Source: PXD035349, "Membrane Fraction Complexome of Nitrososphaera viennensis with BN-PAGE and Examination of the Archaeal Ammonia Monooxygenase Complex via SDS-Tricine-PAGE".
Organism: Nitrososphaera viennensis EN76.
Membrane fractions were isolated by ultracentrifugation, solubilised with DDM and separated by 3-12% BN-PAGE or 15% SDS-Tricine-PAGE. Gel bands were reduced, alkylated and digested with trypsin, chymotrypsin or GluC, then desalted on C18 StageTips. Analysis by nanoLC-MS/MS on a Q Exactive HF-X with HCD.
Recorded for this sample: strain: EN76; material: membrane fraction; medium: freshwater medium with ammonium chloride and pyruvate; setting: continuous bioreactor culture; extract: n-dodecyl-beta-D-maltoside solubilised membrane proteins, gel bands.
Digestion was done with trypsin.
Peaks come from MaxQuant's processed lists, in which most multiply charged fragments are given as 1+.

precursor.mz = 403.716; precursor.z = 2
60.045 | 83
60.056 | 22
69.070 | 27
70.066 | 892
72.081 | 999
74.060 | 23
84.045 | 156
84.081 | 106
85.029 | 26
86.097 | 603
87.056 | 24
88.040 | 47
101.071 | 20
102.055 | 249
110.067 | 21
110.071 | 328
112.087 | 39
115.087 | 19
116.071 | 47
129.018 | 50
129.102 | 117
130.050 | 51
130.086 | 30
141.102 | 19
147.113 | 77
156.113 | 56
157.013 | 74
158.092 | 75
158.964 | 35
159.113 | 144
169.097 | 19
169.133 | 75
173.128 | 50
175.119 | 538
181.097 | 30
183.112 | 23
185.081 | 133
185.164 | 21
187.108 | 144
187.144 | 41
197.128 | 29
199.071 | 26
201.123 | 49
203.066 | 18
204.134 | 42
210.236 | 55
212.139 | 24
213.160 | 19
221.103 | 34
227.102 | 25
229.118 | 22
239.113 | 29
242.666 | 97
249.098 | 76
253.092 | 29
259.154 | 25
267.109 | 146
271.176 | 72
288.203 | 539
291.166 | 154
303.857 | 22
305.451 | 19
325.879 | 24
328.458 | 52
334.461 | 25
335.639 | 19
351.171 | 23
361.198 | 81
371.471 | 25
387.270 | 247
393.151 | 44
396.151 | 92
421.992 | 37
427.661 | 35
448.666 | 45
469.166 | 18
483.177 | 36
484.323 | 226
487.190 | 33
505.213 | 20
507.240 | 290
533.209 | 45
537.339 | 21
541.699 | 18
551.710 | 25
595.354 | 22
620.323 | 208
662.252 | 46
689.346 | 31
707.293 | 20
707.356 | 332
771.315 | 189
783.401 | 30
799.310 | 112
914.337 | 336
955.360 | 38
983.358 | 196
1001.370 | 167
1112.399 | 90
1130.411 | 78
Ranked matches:
- VSITDSGK | 99%
Modifications: none
Formula: C33H59N9O14
Order not shown by the fragments: T4-D5
Peak annotations:
60.045	immonium S
72.081	immonium V
74.060	immonium T
84.081	immonium K-NH3
86.097	immonium L/I
88.040	immonium D
129.102	y1-H2O
130.086	y1-NH3
147.113	y1
159.113	a2
169.097	b2-H2O
187.108	b2
204.134	y2
291.166	y3
507.240	y5
620.323	y6
689.346	y7-H2O
707.356	y7